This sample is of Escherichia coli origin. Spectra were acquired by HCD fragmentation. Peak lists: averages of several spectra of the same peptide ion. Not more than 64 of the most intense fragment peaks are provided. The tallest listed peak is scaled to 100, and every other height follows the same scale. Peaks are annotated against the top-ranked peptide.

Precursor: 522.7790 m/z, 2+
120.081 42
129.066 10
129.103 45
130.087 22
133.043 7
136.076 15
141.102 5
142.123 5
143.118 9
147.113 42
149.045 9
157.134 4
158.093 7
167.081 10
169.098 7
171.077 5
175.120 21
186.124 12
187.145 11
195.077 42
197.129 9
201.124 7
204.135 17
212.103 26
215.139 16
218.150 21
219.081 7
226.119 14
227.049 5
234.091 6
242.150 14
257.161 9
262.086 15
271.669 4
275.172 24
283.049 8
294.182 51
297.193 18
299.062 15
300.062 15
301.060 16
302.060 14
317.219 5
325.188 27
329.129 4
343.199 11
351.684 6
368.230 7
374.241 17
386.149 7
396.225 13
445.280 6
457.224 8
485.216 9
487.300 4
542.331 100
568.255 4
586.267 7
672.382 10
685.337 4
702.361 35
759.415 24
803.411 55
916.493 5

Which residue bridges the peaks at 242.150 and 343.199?
Gap: 101.049 | Match: threonine (T) | Residue mass: 101.048

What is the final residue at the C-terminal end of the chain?
K, that is, lysine.

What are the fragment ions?
y1 +K = 147.113, y2 +A = 218.150, y3 +V = 317.219, y4 +G = 374.241, y5 +A = 445.280, y6 +P = 542.331, y6++ = 271.669, y7 +C[Carbamidomethyl] = 702.361, y7++ = 351.684, y8 +T = 803.411, y9 +I = 916.493, b2 +GA = 129.066, b3 +I = 242.150, b4 +T = 343.199, y1-H2O = 129.103, y1-NH3 = 130.087, y2-NH3 = 201.124, y7-NH3 = 685.337, b4-H2O = 325.188, b5-H2O = 485.216, int. PAG = 226.119, int. C[Carbamidomethyl]PA = 329.129, int. C[Carbamidomethyl]PAG = 386.149, int. PAGVA = 396.225, immonium C(cam) = 133.043

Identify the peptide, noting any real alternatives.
{"GAITC[Carbamidomethyl]PAGVAK": 0.99}

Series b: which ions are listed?
b2, b3 and b4.

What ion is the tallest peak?
At m/z 542.331: y6, corresponding to the last 6 residues (PAGVAK), charge 1+.